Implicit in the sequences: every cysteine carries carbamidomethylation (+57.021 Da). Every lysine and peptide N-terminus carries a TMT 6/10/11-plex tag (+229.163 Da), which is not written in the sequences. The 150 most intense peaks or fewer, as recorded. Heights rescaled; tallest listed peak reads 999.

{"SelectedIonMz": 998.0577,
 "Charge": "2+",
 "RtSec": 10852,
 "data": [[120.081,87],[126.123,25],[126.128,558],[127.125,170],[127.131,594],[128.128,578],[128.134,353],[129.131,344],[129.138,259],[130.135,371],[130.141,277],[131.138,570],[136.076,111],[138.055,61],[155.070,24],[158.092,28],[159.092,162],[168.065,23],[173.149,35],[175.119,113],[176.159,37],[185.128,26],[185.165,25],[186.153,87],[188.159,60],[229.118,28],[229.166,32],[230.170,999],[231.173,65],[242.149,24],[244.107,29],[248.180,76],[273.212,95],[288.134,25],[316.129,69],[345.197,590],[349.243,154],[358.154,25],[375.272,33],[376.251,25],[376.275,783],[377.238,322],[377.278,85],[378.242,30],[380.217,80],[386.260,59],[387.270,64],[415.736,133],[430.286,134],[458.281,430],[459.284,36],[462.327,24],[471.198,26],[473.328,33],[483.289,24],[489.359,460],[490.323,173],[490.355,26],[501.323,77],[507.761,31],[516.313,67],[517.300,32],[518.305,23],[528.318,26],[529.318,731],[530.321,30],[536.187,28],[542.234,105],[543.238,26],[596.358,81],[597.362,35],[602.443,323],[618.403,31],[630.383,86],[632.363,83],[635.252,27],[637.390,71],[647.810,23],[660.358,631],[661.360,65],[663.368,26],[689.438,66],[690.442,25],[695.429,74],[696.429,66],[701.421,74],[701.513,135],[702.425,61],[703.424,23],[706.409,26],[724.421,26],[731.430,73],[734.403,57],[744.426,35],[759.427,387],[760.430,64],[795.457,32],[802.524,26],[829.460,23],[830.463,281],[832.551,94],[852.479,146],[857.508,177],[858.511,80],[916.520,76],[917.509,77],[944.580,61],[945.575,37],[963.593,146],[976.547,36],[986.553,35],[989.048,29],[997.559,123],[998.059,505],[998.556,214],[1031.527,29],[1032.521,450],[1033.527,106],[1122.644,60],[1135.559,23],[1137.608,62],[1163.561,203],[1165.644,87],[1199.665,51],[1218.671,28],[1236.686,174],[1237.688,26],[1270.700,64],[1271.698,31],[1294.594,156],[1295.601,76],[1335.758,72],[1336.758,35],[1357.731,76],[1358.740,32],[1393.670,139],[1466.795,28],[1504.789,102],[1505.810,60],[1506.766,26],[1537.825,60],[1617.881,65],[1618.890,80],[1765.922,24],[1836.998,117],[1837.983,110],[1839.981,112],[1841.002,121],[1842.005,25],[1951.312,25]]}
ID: DLAMVASDMMVLLK, 99%
Formula: C82[13C]8H157N17[15N]2O24S3 | Precursor error: -0.6 ppm | Explained intensity: 69% | Bonds covered: 12 of 13 | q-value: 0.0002 | From protein: Retinoid-inducible serine carboxypeptidase (SCPEP1, Q9HB40) | Position in protein: 134-147 | Order not shown by the fragments: S7-D8
Assignments: cleaved tag 230.170; y(1) 376.275; b(3) 529.318; b(4) 660.358; reporter 127.131; b(1) 345.197; reporter 128.128; reporter 131.138; reporter 126.128; precursor(2+) 998.059; y(2) 489.359; b(8) 1032.521; b(2) 458.281; b(5) 759.427; reporter 130.135; reporter 128.134; reporter 129.131; y(3) 602.443; b(6) 830.463; reporter 130.141; reporter 129.138; precursor(2+) 13C 998.556; b(9) 1163.561; y(9) 1236.686; reporter 127.125; b(10) 1294.594; y(6) 963.593; b(11) 1393.670; y(4) 701.513; a(2) 430.286; b(8) 13C 1033.527; y(5) 832.551; y(8) 1165.644; y(1) 13C 377.278; a(4) 632.363; a(3) 501.323; b(10) 13C 1295.601; a(5) 731.430; y(10) 1335.758; cleaved tag 13C 231.173; b(4) 13C 661.360; b(5) 13C 760.430; y(12) 1537.825; b(2) 13C 459.284; y(10) 13C 1336.758; b(3) 13C 530.321; precursor-H2O(2+) 989.048; y(11) 1466.795; y(9)-H2O 1218.671; b(12) 1506.766; internal LA 185.128; y(9) 13C 1237.688; reporter 126.123

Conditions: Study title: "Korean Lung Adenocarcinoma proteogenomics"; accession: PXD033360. Sampled organism(s): Homo sapiens. Digestion enzyme: trypsin. Fragmentation: HCD; instrument: Q Exactive.